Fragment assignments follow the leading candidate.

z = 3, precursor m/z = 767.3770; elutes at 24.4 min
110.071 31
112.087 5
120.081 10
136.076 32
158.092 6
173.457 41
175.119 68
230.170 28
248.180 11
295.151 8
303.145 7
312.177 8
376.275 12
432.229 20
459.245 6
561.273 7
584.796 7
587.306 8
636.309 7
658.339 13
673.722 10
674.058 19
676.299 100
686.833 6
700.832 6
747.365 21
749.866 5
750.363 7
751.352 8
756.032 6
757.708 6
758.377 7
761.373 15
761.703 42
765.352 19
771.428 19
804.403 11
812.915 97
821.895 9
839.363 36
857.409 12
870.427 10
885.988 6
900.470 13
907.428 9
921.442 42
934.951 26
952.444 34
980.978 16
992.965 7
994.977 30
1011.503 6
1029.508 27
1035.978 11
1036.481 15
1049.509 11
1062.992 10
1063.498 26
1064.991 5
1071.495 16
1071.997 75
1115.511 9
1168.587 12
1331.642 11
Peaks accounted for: 110.07 = imm(H), 112.09 = imm(R-NH3), 120.08 = imm(F), 136.08 = imm(Y), 158.09 = y1-NH3, 175.12 = y1, 230.17 = cleaved tag, 295.15 = y2-NH3, 312.18 = y2, 432.23 = b2, 459.25 = y3, 561.27 = b3, 584.80 = y9-NH3++, 587.31 = y4, 636.31 = b8++, 658.34 = y5, 676.30 = b4, 700.83 = b9++, 761.37 = p-H2O+++, 761.70 = p-NH3+++, 765.35 = b10++, 771.43 = y6, 804.40 = y12-NH3++, 812.92 = y12++, 821.90 = b11++, 839.36 = b5, 857.41 = b12++, 870.43 = y13++, 900.47 = y7, 921.44 = b13++, 934.95 = y14++, 952.44 = b6, 994.98 = b14++, 1011.50 = y8-H2O, 1029.51 = y8, 1063.50 = b15++, 1115.51 = b7, 1168.59 = y9-NH3, 1331.64 = y10-NH3
Call: [+229.1629]-SDEDYLYREELAQFHR
How sure: confident
Not ruled out: none
Calculated monoisotopic mass: 2299.1072 Da
Precursor mass error: +0.8 ppm
Explained intensity: 72%
From protein: NADPH--cytochrome P450 reductase (POR, P16435)
Location: 569-584

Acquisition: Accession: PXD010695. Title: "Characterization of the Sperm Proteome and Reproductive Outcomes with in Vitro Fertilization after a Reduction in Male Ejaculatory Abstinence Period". The sample was prepared from Homo sapiens. The proteins were cleaved with trypsin. Tandem mass spectra were obtained on Orbitrap Fusion by means of HCD fragmentation.